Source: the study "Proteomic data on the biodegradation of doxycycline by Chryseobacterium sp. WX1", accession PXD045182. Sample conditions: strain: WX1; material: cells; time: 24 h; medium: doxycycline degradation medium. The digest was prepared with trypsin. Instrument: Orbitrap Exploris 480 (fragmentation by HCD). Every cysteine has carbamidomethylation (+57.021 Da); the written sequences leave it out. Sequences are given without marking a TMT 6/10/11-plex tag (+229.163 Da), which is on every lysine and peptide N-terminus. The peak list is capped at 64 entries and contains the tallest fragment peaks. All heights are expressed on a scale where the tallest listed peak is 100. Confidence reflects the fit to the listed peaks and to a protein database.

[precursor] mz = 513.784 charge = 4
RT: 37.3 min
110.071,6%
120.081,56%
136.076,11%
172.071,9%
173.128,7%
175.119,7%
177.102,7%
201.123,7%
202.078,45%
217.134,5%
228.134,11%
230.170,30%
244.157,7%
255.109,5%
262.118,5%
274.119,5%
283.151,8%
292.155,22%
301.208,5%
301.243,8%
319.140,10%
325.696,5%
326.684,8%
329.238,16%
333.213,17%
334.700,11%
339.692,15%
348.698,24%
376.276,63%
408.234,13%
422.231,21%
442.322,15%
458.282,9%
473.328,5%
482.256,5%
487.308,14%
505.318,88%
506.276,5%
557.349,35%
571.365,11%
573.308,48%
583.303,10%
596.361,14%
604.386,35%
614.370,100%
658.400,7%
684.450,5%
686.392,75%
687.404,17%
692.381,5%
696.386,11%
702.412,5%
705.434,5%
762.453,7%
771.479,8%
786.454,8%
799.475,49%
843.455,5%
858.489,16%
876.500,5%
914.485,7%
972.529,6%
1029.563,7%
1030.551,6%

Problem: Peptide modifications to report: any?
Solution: Negative.

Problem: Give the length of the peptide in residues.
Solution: Length: 15 residues.

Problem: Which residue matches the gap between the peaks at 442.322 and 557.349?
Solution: The step is 115.027; aspartate (D) has residue mass 115.027 and matches it.

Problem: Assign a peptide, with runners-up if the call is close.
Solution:
#1 VIDGPFNGFNGTVEK	very strong

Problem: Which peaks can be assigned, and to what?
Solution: 120.081 imm(F) | 172.071 int. NG | 173.128 int. TV-CO | 201.123 int. TV | 230.170 whole tag | 244.157 y2-H2O++ | 262.118 int. FN | 301.243 a1 | 319.140 int. FNG | 329.238 b1 | 376.276 y1 | 442.322 b2 | 487.308 y2-H2O | 505.318 y2 | 557.349 b3 | 596.361 b4-H2O | 604.386 y3 | 614.370 b4 | 705.434 y4 | 762.453 y5 | 858.489 b6 | 876.500 y6 | 972.529 b7 | 1029.563 b8

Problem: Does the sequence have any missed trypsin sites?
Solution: No.

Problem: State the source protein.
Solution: Transcription termination/antitermination protein NusG (nusG, A0A0N0ZW52, Chryseobacterium indologenes), residues 135 to 149.

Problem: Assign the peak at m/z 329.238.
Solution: The signal at m/z 329.238 corresponds to b1, namely the first residue (V), charge 1+.

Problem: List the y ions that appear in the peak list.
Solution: y1, y2, y3, y4, y5 and y6.